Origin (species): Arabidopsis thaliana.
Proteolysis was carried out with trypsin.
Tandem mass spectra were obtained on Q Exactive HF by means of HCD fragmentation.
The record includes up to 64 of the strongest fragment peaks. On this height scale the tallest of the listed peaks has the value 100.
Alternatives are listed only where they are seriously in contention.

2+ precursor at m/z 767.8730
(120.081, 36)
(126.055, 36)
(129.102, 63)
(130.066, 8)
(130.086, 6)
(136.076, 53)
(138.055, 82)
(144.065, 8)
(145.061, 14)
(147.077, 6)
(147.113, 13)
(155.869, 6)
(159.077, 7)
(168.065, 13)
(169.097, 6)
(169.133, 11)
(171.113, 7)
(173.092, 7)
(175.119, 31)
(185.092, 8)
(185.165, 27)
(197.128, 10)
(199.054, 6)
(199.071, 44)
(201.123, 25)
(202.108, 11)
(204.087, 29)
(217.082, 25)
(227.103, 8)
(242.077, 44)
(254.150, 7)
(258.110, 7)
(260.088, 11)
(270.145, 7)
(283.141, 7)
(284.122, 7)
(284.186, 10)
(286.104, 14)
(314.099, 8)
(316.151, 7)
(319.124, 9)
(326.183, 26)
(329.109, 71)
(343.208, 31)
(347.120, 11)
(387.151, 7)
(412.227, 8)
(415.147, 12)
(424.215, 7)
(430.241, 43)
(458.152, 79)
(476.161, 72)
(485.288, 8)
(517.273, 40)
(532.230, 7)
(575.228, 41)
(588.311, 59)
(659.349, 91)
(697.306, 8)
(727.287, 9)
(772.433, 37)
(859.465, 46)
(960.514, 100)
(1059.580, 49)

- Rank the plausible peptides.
  [+43.0058]-TDSEVTSLAASSPAR (strong)

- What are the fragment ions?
  b1 = 145.061 | AS internal = 159.077 | PA internal = 169.097 | y1 = 175.119 | SP internal = 185.092 | SE-H2O internal = 199.071 | VT internal = 201.123 | SE internal = 217.082 | b2-H2O = 242.077 | b2 = 260.088 | SEV internal = 316.151 | a3 = 319.124 | y3-NH3 = 326.183 | b3-H2O = 329.109 | y3 = 343.208 | b3 = 347.120 | y4-H2O = 412.227 | y4 = 430.241 | b4-H2O = 458.152 | b4 = 476.161 | y5 = 517.273 | b5 = 575.228 | y6 = 588.311 | y7 = 659.349 | y8 = 772.433 | y9 = 859.465 | y10 = 960.514 | y11 = 1059.580

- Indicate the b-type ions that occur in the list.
  b1, b2, b3, b4 and b5.

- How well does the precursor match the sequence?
  The computed m/z is 767.8708; the error is therefore +2.8 ppm.